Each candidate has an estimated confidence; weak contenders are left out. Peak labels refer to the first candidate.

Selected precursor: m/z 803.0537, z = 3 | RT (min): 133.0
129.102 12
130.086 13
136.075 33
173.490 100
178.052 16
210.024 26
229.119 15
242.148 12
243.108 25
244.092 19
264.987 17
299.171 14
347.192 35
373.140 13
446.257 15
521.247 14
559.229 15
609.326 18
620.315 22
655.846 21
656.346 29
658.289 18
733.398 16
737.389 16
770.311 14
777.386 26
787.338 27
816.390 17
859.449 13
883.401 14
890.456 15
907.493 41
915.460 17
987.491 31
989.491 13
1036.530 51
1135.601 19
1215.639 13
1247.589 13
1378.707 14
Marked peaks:
- 347.192: y3 +AEK
- 446.257: y4 +V
- 609.326: y5 +Y
- 737.389: y6 +Q
- 907.493: y8 +GL
- 1036.530: y9 +E
- 1135.601: y10 +V
- 1378.707: y12 +DQ
- 243.108: b2 +NQ
- 559.229: b5 +MGQ
- 658.289: b6 +V
- 787.338: b7 +E
- 129.102: y1-H2O
- 130.086: y1-NH3
- 890.456: y8-NH3
- 770.311: b7-NH3
- 883.401: b8-NH3
- 229.119: int VE
- 242.148: int LQ
- 244.092: int DQ
- 299.171: int GLQ
- 136.075: imm. Y
Candidates:
* NQMGQVEIEDQVEGLQYVAEK, 0.99
Chemical formula: C102H163N27O38S | Theoretical neutral mass: 2406.1373 Da | Precursor error: +0.8 ppm | Intensity explained: 52% | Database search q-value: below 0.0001 | Protein match: Dipeptidyl peptidase 9 (Dpp9, Q8BVG4) | Location: 694-714 | Taxon: Mus musculus | Precursor neutral mass: 2406.139 Da

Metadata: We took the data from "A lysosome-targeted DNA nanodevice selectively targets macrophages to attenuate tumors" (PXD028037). The sample analysed here came from Mus musculus. For digestion, trypsin was used. Mass spectrometer: Orbitrap Fusion Lumos. Fragmentation method: HCD.